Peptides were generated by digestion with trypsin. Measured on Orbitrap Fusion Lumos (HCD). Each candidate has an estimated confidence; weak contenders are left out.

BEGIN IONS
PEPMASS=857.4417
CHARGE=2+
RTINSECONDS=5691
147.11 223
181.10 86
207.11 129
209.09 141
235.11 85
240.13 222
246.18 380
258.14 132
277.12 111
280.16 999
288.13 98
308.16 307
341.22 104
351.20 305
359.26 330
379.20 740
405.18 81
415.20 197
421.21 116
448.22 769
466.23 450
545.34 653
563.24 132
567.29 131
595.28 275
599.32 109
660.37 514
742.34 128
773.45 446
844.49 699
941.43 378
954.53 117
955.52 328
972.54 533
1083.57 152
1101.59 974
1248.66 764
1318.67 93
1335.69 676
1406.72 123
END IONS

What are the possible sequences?
(pyro)-QPVASFEQALDWLVK 99%

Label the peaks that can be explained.
280.16 = a3, 1101.59 = y9, 448.22 = b5-H2O, 1248.66 = y10, 379.20 = b4, 844.49 = y7, 1335.69 = y11, 545.34 = y4, 972.54 = y8, 660.37 = y5, 466.23 = b5, 773.45 = y6, 246.18 = y2, 941.43 = b9, 359.26 = y3, 955.52 = y8-NH3, 308.16 = b3, 351.20 = a4, 595.28 = b6-H2O, 147.11 = y1, 240.13 = internal-VAS-H2O, 415.20 = internal-LDW, 1083.57 = y9-H2O, 209.09 = b2, 258.14 = internal-VAS, 207.11 = internal-SF-CO, 742.34 = b7, 1406.72 = y12, 954.53 = y8-H2O, 277.12 = internal-FE, 1318.67 = y11-NH3, 181.10 = a2, 235.11 = internal-SF, 405.18 = internal-FEQ

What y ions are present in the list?
y1, y2, y3, y4, y5, y6, y7, y8, y9, y10, y11 and y12.

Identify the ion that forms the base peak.
The ion at m/z 280.16 is a3, corresponding to the first 3 residues (QPV), charge 1+, minus CO.